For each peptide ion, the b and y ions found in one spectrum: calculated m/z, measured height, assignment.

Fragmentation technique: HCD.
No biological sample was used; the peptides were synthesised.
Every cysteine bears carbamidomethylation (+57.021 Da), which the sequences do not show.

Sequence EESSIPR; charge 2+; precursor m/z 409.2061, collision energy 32
688.362 | 30 y6+
559.320 | 759 y5+
472.288 | 330 y4+
385.256 | 200 y3+
272.172 | 999 y2+
259.092 | 30 b2+
175.119 | 310 y1+

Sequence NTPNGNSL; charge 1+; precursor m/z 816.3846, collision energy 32
702.342 | 30 y7+
601.294 | 999 y6+
504.241 | 50 y5+
484.215 | 20 b5+
333.177 | 20 y3+
313.151 | 20 b3+
219.134 | 40 y2+
216.098 | 50 b2+

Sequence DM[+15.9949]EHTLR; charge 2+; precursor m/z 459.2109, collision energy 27
743.303 | 50 b6+
655.352 | 999 y5+
630.219 | 60 b5+
529.171 | 120 b4+
526.310 | 749 y4+
401.697 | 559 y6++
392.112 | 110 b3+
389.251 | 559 y3+
328.180 | 180 y5++
288.203 | 160 y2+
263.658 | 240 y4++
263.070 | 280 b2+
175.119 | 290 y1+

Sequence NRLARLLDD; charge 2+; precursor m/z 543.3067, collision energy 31
815.462 | 130 y7+
702.378 | 60 y6+
631.341 | 20 y5+
486.285 | 230 y8++
476.788 | 999 b8++
419.275 | 80 b7++
362.732 | 20 b6++
362.156 | 20 y3+
306.190 | 80 b5++
271.151 | 50 b2+
249.072 | 110 y2+
134.045 | 20 y1+

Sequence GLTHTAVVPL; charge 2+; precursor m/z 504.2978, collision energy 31
779.441 | 170 b8+
680.373 | 270 b7+
581.304 | 120 b6+
510.267 | 80 b5+
409.219 | 50 b4+
328.223 | 20 y3+
229.155 | 999 y2+

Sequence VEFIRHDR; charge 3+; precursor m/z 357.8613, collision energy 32
486.754 | 879 y7++
427.205 | 280 y3+
422.233 | 799 y6++
348.699 | 70 y5++
290.146 | 110 y2+
229.118 | 100 b2+
175.119 | 999 y1+

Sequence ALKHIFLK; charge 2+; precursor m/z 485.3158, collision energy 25
898.587 | 20 y7+
823.519 | 420 b7+
785.503 | 649 y6+
710.435 | 230 b6+
657.408 | 999 y5+
563.366 | 190 b5+
520.349 | 210 y4+
449.797 | 340 y7++
412.263 | 90 b7++
407.265 | 240 y3+
393.255 | 899 y6++
355.721 | 40 b6++
329.208 | 40 y5++
313.223 | 80 b3+
260.197 | 210 y2+
185.128 | 210 b2+
147.113 | 539 y1+

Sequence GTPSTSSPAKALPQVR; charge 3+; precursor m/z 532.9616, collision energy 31
1066.637 | 27 y10+
979.605 | 147 y9+
882.552 | 27 y8+
811.515 | 67 y7+
719.904 | 999 y14++
683.420 | 346 y6+
671.378 | 933 y13++
627.862 | 506 y12++
612.383 | 186 y5+
577.338 | 160 y11++
533.822 | 93 y10++
499.299 | 759 y4+
490.306 | 173 y9++
406.261 | 67 y7++
402.246 | 13 y3+
343.161 | 13 b4+
250.153 | 93 y4++
175.119 | 80 y1+
159.076 | 160 b2+

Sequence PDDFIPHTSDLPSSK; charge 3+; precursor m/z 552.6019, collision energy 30
1068.532 | 639 y10+
971.479 | 90 y9+
834.420 | 659 y8+
779.873 | 320 y14++
733.373 | 320 y7+
722.359 | 190 y13++
685.319 | 210 b6+
646.341 | 190 y6+
591.312 | 80 y11++
588.266 | 300 b5+
563.246 | 80 b10++
534.770 | 999 y10++
531.314 | 280 y5+
486.243 | 180 y9++
475.182 | 220 b4+
462.217 | 60 b8++
418.230 | 370 y4+
411.693 | 190 b7++
328.114 | 290 b3+
234.145 | 140 y2+
213.087 | 290 b2+
161.092 | 30 y3++
147.113 | 340 y1+

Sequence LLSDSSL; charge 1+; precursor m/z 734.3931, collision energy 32
603.298 | 150 b6+
516.266 | 150 b5+
508.225 | 130 y5+
429.234 | 270 b4+
421.193 | 60 y4+
314.207 | 250 b3+
306.166 | 210 y3+
227.175 | 999 b2+
219.134 | 500 y2+
132.102 | 90 y1+

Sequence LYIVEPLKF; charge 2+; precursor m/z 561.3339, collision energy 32
1008.576 | 240 y8+
845.513 | 719 y7+
732.429 | 450 y6+
633.361 | 250 y5+
504.318 | 859 y4+
390.239 | 160 b3+
294.181 | 440 y2+
277.155 | 999 b2+
166.086 | 180 y1+

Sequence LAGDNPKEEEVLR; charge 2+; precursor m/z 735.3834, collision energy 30
1356.675 | 10 y12+
1285.638 | 50 y11+
1228.617 | 10 y10+
1113.590 | 250 y9+
999.547 | 10 y8+
774.399 | 120 y6+
678.841 | 80 y12++
645.357 | 60 y5+
643.323 | 60 y11++
614.812 | 50 y10++
557.299 | 999 y9++
516.314 | 30 y4+
500.277 | 40 y8++
387.271 | 20 y3+
357.177 | 70 b4+
288.203 | 20 y2+
242.150 | 20 b3+
185.128 | 70 b2+
175.119 | 40 y1+

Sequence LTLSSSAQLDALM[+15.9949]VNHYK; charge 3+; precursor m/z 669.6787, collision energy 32
1347.682 | 200 b13+
1219.614 | 589 y10+
1106.530 | 999 y9+
991.503 | 460 y8+
947.472 | 60 y17++
920.466 | 390 y7+
896.949 | 300 y16++
840.406 | 529 y15++
807.382 | 480 y6+
796.891 | 250 y14++
753.375 | 90 y13++
709.858 | 80 y12++
660.346 | 290 y5+
610.311 | 70 y10++
561.278 | 420 y4+
447.235 | 290 y3+
310.176 | 200 y2+
215.139 | 949 b2+
147.113 | 70 y1+

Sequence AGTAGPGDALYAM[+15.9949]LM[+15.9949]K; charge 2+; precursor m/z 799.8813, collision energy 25
1452.650 | 20 b15+
1369.649 | 50 y13+
1305.614 | 40 b14+
1298.612 | 559 y12+
1241.590 | 739 y11+
1192.530 | 40 b13+
1144.538 | 110 y10+
1087.516 | 130 y9+
1045.495 | 40 b12+
974.458 | 60 b11+
972.489 | 300 y8+
901.452 | 280 y7+
811.394 | 100 b10+
788.368 | 509 y6+
764.363 | 60 y15++
735.852 | 170 y14++
698.310 | 70 b9+
685.328 | 360 y13++
649.810 | 899 y12++
627.273 | 110 b8+
625.305 | 380 y5+
621.299 | 999 y11++
554.268 | 170 y4+
512.246 | 40 b7+
455.225 | 20 b6+
407.232 | 130 y3+
358.172 | 260 b5+
301.151 | 140 b4+
294.148 | 130 y2+
230.114 | 190 b3+
147.113 | 90 y1+
129.066 | 10 b2+